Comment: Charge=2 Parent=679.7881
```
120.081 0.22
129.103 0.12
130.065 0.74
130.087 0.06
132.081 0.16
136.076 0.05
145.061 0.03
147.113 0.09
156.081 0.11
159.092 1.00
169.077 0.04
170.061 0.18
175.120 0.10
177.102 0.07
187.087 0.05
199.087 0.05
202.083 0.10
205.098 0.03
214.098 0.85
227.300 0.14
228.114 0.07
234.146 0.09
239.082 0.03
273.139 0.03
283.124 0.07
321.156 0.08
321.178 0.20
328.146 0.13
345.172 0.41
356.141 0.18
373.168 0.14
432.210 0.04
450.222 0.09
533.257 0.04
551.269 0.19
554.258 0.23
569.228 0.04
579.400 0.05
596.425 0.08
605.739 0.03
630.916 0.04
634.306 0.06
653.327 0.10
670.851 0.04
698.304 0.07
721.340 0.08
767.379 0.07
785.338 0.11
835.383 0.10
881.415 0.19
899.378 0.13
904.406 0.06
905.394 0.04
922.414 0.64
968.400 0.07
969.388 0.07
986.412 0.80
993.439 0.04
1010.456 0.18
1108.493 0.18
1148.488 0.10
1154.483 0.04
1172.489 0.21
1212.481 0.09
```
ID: WWSNSM[+15.9949]TESSK (0.99)
Intensity explained: 50% | Bonds covered: 10 of 10 | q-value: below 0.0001 | Precursor neutral mass: 1357.562 Da | Order not fixed by the main ion series: none
Marked peaks:
159.092	imm. W
986.412	y9
922.414	y9-64
345.172	a2
1172.489	y10
321.178	y3
551.269	y5
1108.493	y10-64
373.168	b2
899.378	y8
129.103	y1-18
785.338	y7
835.383	y8-64
234.146	y2
147.113	y1
450.222	y4
721.340	y7-64
968.400	y9-18
698.304	y6
969.388	y9-17
130.087	y1-17
634.306	y6-64
533.257	y5-18
432.210	y4-18
1154.483	y10-18

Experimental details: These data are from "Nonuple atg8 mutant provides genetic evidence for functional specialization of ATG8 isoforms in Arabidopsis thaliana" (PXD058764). Material from Arabidopsis thaliana was analysed. The sample: strain: Col-0; material: seedlings, 7-day-old; extract: streptavidin pull-down of biotinylated proteins, on-bead trypsin digest. The protein sample was treated with trypsin for digestion. Instrument and fragmentation method: Orbitrap Exploris 480, HCD.